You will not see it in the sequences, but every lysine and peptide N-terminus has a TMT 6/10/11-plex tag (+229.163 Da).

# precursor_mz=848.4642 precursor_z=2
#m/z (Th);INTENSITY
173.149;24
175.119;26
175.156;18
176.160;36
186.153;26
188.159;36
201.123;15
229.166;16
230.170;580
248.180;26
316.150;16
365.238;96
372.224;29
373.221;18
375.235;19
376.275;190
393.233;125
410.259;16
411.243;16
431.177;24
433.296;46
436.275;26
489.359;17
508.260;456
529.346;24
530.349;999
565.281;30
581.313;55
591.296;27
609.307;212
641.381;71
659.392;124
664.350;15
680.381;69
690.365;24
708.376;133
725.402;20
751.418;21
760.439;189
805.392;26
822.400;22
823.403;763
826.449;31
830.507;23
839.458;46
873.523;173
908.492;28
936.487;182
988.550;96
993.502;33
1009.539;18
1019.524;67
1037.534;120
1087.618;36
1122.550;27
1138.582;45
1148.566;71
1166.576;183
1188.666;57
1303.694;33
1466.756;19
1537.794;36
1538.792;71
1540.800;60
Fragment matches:
ion	m/z
int. TV	201.123
intact tag	230.170
int. DTV	316.150
a1	365.238
y1	376.275
b1	393.233
int. DTVD	431.177
y2	433.296
b2	508.260
y3	530.349
a3	581.313
b3-H2O	591.296
b3	609.307
y4-H2O	641.381
y4	659.392
a4	680.381
b4-H2O	690.365
b4	708.376
y5	760.439
b5-H2O	805.392
b5	823.403
parent-H2O²⁺	839.458
y6	873.523
a6	908.492
b6	936.487
y7	988.550
a7	1009.539
b7-H2O	1019.524
b7	1037.534
y8	1087.618
a8	1138.582
b8-H2O	1148.566
b8	1166.576
y9	1188.666
y10	1303.694
Likeliest peptide: YDTVDITEPGK - 99%
Elemental formula: C70[13C]8H124N14[15N]2O25 | Precursor error: +0.3 ppm | Residues whose order the peaks leave open: none

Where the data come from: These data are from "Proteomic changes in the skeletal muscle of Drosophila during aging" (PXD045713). Sample species: Drosophila melanogaster. Sample conditions: run type: fraction series; strain: w1118; material: thorax (skeletal muscle), male; mixed conditions: age 1 week and 8 weeks; fraction: 6. Peptides were generated by digestion with trypsin. How were the spectra acquired? On Orbitrap Fusion, using HCD.